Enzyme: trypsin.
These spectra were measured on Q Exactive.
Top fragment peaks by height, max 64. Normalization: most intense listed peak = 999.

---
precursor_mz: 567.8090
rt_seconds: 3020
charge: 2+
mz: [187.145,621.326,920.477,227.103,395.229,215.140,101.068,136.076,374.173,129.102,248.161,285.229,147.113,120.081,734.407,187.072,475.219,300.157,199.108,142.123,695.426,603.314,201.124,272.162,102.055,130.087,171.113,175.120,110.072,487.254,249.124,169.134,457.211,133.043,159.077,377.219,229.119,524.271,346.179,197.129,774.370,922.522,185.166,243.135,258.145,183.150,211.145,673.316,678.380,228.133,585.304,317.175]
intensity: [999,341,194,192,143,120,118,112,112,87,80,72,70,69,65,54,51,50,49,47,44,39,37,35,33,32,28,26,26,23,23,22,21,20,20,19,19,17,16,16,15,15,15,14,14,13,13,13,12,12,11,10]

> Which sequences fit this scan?
TLGELPEFTK (confidence 99%)

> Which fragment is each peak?
imm. E (102.055) | imm. F (120.081) | y1-H2O (129.102) | y1-NH3 (130.087) | y1 (147.113) | int. GE-CO (159.077) | int. LG (171.113) | int. LP-CO (183.150) | int. GE (187.072) | a2 (187.145) | b2-H2O (197.129) | int. PE-CO (199.108) | int. LP (211.145) | b2 (215.140) | int. PE (227.103) | int. EL (243.135) | y2 (248.161) | int. FT (249.124) | b3 (272.162) | int. LGE (300.157) | int. PEF (374.173) | y3-H2O (377.219) | y3 (395.229) | int. PEFT (475.219) | int. LPEF (487.254) | y4 (524.271) | y5-H2O (603.314) | y5 (621.326) | y6 (734.407) | y8 (920.477)